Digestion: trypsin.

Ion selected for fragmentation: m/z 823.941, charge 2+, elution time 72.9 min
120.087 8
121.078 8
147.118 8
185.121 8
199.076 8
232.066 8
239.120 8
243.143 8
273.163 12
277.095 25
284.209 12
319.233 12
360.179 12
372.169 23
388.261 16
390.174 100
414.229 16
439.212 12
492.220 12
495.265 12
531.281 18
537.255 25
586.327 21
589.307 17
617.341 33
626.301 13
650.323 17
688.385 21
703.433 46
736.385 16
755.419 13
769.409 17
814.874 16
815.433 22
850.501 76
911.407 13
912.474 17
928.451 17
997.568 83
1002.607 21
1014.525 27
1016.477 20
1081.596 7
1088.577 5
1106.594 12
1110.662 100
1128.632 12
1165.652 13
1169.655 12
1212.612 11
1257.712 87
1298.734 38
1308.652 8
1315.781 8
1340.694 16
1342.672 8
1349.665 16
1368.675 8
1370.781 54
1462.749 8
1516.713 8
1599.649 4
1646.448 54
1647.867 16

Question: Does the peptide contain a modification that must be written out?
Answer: Yes, this peptide carries oxidation on M1.

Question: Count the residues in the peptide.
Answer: The peptide has 13 residues.

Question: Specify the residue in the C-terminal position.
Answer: Lysine [K].

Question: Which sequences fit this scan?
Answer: M(ox)ELFLFFTTILQK
Probability: 99%

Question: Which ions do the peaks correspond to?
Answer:
y3 388.261
b3 390.174
b5-CH4SO 586.327
b5 650.323
y6 703.433
precursor-NH3++ 815.433
y7 850.501
y8 997.568
y9 1110.662
y10 1257.712

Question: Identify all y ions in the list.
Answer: y3, y6, y7, y8, y9 and y10.

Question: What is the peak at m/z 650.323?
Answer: The peak at m/z 650.323 is assigned to b5, which represents the first 5 residues (MELFL), charge 1+.

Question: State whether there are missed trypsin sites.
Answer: No missed sites.